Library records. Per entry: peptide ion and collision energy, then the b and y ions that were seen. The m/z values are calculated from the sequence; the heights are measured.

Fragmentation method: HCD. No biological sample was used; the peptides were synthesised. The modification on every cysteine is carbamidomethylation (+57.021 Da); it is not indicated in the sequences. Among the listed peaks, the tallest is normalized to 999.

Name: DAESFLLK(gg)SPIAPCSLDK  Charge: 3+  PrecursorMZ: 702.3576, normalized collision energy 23
BEGIN PEAKS
147.113; 40 y1
187.071; 350 b2
262.140; 30 y2
316.114; 270 b3
360.173; 220 y6^2+
395.692; 140 y7^2+
403.146; 150 b4
462.256; 20 y4
500.760; 719 y9^2+
509.764; 100 b8^2+
544.276; 519 y10^2+
550.214; 120 b5
553.280; 120 b9^2+
601.806; 100 b10^2+
658.348; 90 b11^2+
663.298; 300 b6
665.345; 549 y11^2+
693.867; 150 b12^2+
719.339; 999 y6
721.887; 629 y12^2+
776.383; 320 b7
778.429; 579 y13^2+
790.376; 569 y7
822.409; 70 b14^2+
851.963; 390 y14^2+
895.479; 649 y15^2+
903.460; 220 y8
960.001; 370 y16^2+
1000.513; 689 y9
1018.520; 270 b8
1087.545; 400 y10
1105.552; 190 b9
1386.726; 30 b12
END PEAKS

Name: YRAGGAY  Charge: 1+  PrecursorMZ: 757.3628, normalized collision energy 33
BEGIN PEAKS
182.081; 70 y1
253.118; 30 y2
310.140; 20 y3
320.172; 180 b2
367.161; 20 y4
391.209; 30 b3
438.198; 90 y5
505.252; 40 b5
576.289; 90 b6
594.299; 999 y6
END PEAKS

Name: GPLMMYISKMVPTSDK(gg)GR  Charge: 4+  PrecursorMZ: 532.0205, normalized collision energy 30
BEGIN PEAKS
155.081; 849 b2
175.119; 70 y1
232.140; 250 y2
237.643; 40 y3^2+
268.166; 380 b3
295.156; 50 y4^2+
338.672; 140 y5^2+
399.206; 110 b4
437.723; 689 y7^2+
474.278; 330 y3
478.257; 40 y12^3+
511.264; 80 b9^2+
530.247; 90 b5
576.292; 50 y14^3+
576.784; 50 b10^2+
589.305; 450 y4
616.824; 90 y10^2+
619.972; 40 y15^3+
626.319; 110 b11^2+
660.340; 340 y11^2+
676.337; 849 y5
716.882; 260 y12^2+
777.385; 300 y6
798.414; 500 y13^2+
806.394; 50 b7
863.934; 370 y14^2+
874.438; 999 y7
929.455; 60 y15^2+
973.506; 110 y8
1021.521; 60 b9
1104.547; 140 y9
1152.561; 90 b10
1251.630; 50 b11
END PEAKS

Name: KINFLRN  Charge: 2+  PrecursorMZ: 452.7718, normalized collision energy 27
BEGIN PEAKS
133.061; 73 y1
242.186; 132 b2
289.162; 44 y2
356.229; 29 b3
386.745; 118 b6^2+
402.246; 103 y3
549.314; 191 y4
663.357; 999 y5
776.441; 544 y6
END PEAKS

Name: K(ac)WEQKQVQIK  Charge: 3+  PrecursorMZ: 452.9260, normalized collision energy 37
BEGIN PEAKS
147.113; 999 y1
260.197; 559 y2
357.192; 749 b2
372.242; 90 y6^2+
388.255; 200 y3
486.235; 390 b3
487.324; 470 y4
614.293; 100 b4
615.382; 360 y5
743.477; 240 y6
1000.579; 120 y8
END PEAKS

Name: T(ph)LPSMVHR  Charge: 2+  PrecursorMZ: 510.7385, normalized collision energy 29
BEGIN PEAKS
175.119; 50 y1
312.178; 30 y2
315.163; 10 y5^2+
363.689; 999 y6^2+
411.246; 40 y3
420.231; 50 y7^2+
542.287; 80 y4
629.319; 210 y5
726.372; 839 y6
839.456; 100 y7
END PEAKS

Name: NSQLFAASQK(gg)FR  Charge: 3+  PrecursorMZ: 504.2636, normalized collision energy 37
BEGIN PEAKS
175.119; 340 y1
202.082; 190 b2
322.187; 549 y2
330.141; 330 b3
390.212; 120 y5^2+
425.730; 50 y6^2+
443.225; 220 b4
461.249; 40 y7^2+
534.783; 20 y8^2+
564.325; 779 y3
590.293; 50 b5
661.330; 40 b6
692.384; 500 y4
732.367; 20 b7
779.416; 999 y5
850.453; 789 y6
921.490; 679 y7
1068.558; 400 y8
1181.643; 50 y9
END PEAKS

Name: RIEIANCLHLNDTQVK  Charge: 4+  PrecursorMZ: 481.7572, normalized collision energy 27
BEGIN PEAKS
147.113; 60 y1
246.181; 40 y2
270.192; 100 b2
292.182; 30 b5^2+
349.203; 10 b6^2+
374.240; 20 y3
399.235; 829 b3
409.877; 20 y10^3+
429.219; 20 b7^2+
447.891; 40 y11^3+
471.570; 30 y12^3+
475.287; 90 y4
477.754; 150 y8^2+
512.319; 889 b4
534.296; 160 y9^2+
583.356; 170 b5
590.314; 30 y5
614.311; 320 y10^2+
671.333; 999 y11^2+
697.399; 50 b6
704.357; 70 y6
706.851; 400 y12^2+
763.393; 30 y13^2+
817.441; 100 y7
954.500; 80 y8
1067.584; 20 y9
END PEAKS

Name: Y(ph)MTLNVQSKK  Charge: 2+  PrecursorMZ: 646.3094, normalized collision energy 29
BEGIN PEAKS
147.113; 290 y1
275.208; 190 y2
362.240; 480 y3
375.077; 390 b2
459.274; 519 y8^2+
476.125; 709 b3
490.298; 559 y4
524.795; 320 y9^2+
589.367; 410 y5
703.410; 999 y6
802.320; 210 b6
816.494; 699 y7
917.541; 979 y8
END PEAKS

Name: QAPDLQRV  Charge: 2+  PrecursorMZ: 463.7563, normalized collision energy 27
BEGIN PEAKS
118.086; 20 y1
200.103; 170 b2
274.187; 50 y2
364.208; 999 y6^2+
399.727; 30 y7^2+
402.246; 120 y3
405.217; 70 b7^2+
515.330; 170 y4
630.357; 150 y5
727.410; 939 y6
798.447; 30 y7
END PEAKS

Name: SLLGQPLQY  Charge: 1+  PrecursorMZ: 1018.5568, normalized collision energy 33
BEGIN PEAKS
201.123; 190 b2
310.140; 430 y2
314.207; 170 b3
371.229; 80 b4
423.224; 80 y3
499.287; 110 b5
520.277; 999 y4
596.340; 60 b6
648.335; 20 y5
709.424; 60 b7
837.483; 30 b8
END PEAKS

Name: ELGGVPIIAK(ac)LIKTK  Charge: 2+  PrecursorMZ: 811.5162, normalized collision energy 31
BEGIN PEAKS
147.113; 20 y1
243.134; 40 b2
248.160; 40 y2
357.177; 120 b4
376.255; 50 y3
456.245; 90 b5
478.829; 10 y8^2+
489.340; 20 y4
583.897; 350 y10^2+
602.424; 30 y5
633.431; 10 y11^2+
690.453; 20 y13^2+
772.529; 40 y6
843.566; 80 y7
956.650; 110 y8
1069.734; 40 y9
1166.787; 999 y10
1265.855; 10 y11
1379.898; 60 y13
END PEAKS

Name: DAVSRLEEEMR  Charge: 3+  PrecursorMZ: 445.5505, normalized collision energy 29
BEGIN PEAKS
175.119; 60 y1
187.071; 160 b2
306.159; 150 y2
435.202; 40 y3
481.740; 40 y7^2+
525.256; 779 y8^2+
564.245; 60 y4
574.790; 999 y9^2+
610.309; 60 y10^2+
693.287; 20 y5
806.371; 30 y6
END PEAKS